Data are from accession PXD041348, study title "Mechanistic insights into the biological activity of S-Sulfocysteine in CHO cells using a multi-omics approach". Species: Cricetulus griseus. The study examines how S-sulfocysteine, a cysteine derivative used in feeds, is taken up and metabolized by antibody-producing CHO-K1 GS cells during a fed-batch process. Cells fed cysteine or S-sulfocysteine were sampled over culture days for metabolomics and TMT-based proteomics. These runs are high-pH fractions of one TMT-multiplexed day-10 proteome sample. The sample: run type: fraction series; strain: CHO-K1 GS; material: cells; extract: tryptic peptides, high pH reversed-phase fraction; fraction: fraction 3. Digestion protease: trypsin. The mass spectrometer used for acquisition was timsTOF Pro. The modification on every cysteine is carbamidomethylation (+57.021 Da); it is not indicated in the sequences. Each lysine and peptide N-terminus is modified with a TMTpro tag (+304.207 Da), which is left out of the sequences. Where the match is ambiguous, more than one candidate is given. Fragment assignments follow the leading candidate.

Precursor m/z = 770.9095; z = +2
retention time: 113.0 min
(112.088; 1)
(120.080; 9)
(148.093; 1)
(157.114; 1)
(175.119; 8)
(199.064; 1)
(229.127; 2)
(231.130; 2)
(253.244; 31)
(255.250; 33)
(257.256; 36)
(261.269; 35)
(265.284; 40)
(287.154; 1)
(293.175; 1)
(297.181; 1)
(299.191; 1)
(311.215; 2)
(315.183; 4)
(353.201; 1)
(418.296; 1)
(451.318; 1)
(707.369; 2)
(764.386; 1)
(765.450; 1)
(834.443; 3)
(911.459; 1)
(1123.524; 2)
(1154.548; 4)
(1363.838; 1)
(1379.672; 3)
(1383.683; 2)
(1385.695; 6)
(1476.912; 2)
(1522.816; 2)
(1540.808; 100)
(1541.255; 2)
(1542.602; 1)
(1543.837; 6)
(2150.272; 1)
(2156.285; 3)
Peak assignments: immonium R-NH3 = 112.088; immonium F = 120.080; y1 = 175.119; b1 = 418.296; b3 = 707.369; b4 = 764.386; y7 = 834.443; b5 = 911.459; y9 = 1123.524; b7 = 1154.548; prec = 1540.808
Possible identities:
* LCEGFNEVLR - 90%
PTMs: only the fixed ones
Precursor error: +0.3 ppm
Bond coverage: 6 of 9
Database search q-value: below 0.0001
Source protein: Coiled-coil-helix-coiled-coil-helix domain-containing protein 2 (LOC100754041, G3I2L7)
Location: 134-143
Protein's organism: Cricetulus griseus
Neutral mass: 1539.804 Da